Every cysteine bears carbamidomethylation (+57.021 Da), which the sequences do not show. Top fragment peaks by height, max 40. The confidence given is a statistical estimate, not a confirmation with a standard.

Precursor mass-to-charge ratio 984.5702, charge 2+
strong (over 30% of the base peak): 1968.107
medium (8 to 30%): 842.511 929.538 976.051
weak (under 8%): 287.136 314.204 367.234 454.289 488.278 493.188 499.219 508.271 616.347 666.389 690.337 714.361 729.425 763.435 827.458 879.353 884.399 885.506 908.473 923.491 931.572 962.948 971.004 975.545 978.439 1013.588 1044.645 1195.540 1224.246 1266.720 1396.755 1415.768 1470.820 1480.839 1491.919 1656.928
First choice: LSLLAGEQNLSLLQALER [90%]
Calculated mass: 1967.1051 Da | Explained intensity: 74% | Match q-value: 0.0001 | Source protein: DNA 3'-5' helicase (SAMN05444388_11650, A0A1M5V8W7) | Position in protein: 429-446 | Residues whose order the peaks leave open: L1-L3, L4-A5, G6-L10, A15-R18
Peak annotations: {"y4": 488.278, "y5": 616.347, "y6": 729.425, "y7": 842.511, "y8": 929.538, "y13": 1470.820, "b3": 314.204, "b14": 1480.839, "y2-NH3": 287.136, "y11-H2O": 1266.720, "y12-NH3": 1396.755, "b7-H2O": 666.389, "b9-H2O": 908.473, "p-H2O++": 975.545, "p-NH3++": 976.051, "p": 1968.107}

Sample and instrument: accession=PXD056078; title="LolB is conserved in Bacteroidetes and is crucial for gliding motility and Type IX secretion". The sample analysed here came from Flavobacterium johnsoniae. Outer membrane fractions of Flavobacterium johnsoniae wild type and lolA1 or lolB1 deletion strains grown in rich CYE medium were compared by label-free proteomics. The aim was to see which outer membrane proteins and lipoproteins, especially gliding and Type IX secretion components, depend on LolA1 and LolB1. Digestion enzyme: trypsin. Note that the instrument was timsTOF Pro.